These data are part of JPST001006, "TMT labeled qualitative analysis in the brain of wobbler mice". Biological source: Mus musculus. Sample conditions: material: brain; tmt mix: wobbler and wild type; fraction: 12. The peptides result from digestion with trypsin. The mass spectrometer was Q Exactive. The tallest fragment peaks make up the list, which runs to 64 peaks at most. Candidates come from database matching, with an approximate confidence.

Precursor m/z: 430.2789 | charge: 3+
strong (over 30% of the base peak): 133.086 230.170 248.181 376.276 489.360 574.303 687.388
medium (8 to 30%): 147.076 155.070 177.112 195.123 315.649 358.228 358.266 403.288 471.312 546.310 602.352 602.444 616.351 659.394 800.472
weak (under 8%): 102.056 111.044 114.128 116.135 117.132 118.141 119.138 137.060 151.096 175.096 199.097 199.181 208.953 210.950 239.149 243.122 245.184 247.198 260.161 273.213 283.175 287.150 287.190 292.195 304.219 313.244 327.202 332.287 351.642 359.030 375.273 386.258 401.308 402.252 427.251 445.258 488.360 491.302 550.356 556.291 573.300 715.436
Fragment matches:
m/z 376.276: y1
m/z 489.360: y2
m/z 245.184: y2^2+
m/z 602.444: y3
m/z 358.266: y4^2+
m/z 287.190: b1
m/z 358.228: b2
m/z 445.258: b3
m/z 574.303: b4
m/z 687.388: b5
m/z 800.472: b6
m/z 427.251: b3-H2O
m/z 556.291: b4-H2O
m/z 546.310: a4
m/z 659.394: a5
m/z 102.056: E immonium
m/z 230.170: cleaved tag
Candidate sequences:
1. [TMT6plex]-GASEIILK[TMT6plex] [65%]
2. [TMT6plex]-GASEILLK[TMT6plex] [35%]
Leucine and isoleucine cannot be told apart here.
Neutral mass: 1287.815 Da